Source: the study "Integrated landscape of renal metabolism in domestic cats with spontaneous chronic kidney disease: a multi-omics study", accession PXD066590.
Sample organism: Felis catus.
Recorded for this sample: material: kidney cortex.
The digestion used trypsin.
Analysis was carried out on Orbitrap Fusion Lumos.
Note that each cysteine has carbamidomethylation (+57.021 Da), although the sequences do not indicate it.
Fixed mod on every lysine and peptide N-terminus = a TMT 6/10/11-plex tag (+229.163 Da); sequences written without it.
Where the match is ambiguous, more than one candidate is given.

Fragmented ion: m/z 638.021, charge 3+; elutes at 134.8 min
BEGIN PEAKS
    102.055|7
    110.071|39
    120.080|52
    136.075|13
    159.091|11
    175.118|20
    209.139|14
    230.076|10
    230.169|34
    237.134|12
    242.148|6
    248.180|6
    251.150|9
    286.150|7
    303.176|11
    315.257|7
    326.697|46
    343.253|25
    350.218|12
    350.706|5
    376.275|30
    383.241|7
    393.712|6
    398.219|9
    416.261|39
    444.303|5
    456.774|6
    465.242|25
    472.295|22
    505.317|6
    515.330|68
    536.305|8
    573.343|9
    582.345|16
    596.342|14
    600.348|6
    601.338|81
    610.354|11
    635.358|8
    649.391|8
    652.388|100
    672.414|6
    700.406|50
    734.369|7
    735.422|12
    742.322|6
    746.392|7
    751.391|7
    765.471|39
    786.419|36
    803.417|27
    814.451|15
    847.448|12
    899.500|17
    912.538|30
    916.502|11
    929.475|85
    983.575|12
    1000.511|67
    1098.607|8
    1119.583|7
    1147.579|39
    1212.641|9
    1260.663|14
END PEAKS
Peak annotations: y1 +R (175.118) | y2 +Q (303.176) | y3 +I (416.261) | y4 +V (515.330) | y5 +H (652.388) | y5^2 (326.697) | y6 +L (765.471) | y6^2 (383.241) | y7 +F (912.538) | y7^2 (456.774) | y8 +A (983.575) | y9 +D (1098.607) | y10 +N (1212.641) | b1 +L (343.253) | b2 +E (472.295) | b3 +E (601.338) | b4 +V (700.406) | b5 +N (814.451) | b6 +D (929.475) | b7 +A (1000.511) | b8 +F (1147.579) | b9 +L (1260.663) | y2-NH3 (286.150) | y5-NH3 (635.358) | a1 (315.257) | a2 (444.303) | a3 (573.343) | a4 (672.414) | a8 (1119.583) | internal HV-CO (209.139) | internal ND (230.076) | internal HV (237.134) | internal IQ (242.148) | internal LH (251.150) | internal LHV (350.218) | internal FLH (398.219) | imm E (102.055) | imm H (110.071) | imm F (120.080) | whole tag (230.169)
Likeliest peptide: LEEVNDAFLHVIQR (0.99)
Molecular formula: C83[13C]4H139N22[15N]O25 | Share of listed intensity explained: 77% | Cleavages seen: 13 of 13 | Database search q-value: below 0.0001 | Observed mass: 1911.041 Da